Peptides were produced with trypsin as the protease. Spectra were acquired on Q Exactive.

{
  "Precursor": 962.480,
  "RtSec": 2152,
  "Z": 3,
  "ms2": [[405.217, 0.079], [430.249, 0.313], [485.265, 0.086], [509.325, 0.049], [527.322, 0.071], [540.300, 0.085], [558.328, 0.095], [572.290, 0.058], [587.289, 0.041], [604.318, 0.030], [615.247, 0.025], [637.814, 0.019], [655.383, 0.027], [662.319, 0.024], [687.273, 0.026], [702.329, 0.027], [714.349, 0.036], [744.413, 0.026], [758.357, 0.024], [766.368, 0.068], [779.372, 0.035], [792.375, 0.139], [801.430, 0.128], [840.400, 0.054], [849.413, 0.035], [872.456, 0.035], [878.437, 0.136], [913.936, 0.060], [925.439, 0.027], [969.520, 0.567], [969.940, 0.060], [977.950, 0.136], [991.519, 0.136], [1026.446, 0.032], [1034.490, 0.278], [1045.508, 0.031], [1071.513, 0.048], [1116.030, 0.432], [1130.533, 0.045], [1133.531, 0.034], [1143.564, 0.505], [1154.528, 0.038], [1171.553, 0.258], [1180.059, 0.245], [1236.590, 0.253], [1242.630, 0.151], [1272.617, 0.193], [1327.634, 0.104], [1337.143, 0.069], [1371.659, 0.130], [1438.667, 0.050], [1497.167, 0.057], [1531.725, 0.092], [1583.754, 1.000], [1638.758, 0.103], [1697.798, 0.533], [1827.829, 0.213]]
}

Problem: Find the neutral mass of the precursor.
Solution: 2884.418 Da, from (m/z − 1.00728) × 3.

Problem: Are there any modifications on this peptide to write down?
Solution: Yes (propionamide on C16).

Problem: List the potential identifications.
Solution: {"TLQALQYIQENPDEVC[Propionamide]PAGWKPGEK": 0.90}

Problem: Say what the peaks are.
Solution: y14+ (1583.754) | y9+ (969.520) | y15+ (1697.798) | y10+ (1143.564) | y19++ (1116.030) | y18++ (1034.490) | y20-NH3++ (1171.553) | y21++ (1236.590) | y20++ (1180.059) | y11+ (1242.630) | y14++ (792.375) | y17++ (977.950) | y12+ (1371.659) | y7+ (801.430) | y23-NH3++ (1327.634) | y5+ (558.328) | y9++ (485.265) | LQY internal (405.217) | b5+ (527.322) | y16++ (913.936) | y10++ (572.290) | y15-H2O++ (840.400) | y15++ (849.413) | y8+ (872.456) | b6+ (655.383) | y6+ (744.413) | PDEVC[Propionamide] internal (615.247)

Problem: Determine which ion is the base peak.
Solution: The ion y14+ gives the peak at m/z 1583.754; it corresponds to the last 14 residues (PDEVCPAGWKPGEK), charge 1+.

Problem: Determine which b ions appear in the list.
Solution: b5 and b6.

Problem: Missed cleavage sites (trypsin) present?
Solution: None were missed.

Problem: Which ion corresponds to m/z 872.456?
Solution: What appears at m/z 872.456 is y8+, namely the last 8 residues (AGWKPGEK), charge 1+.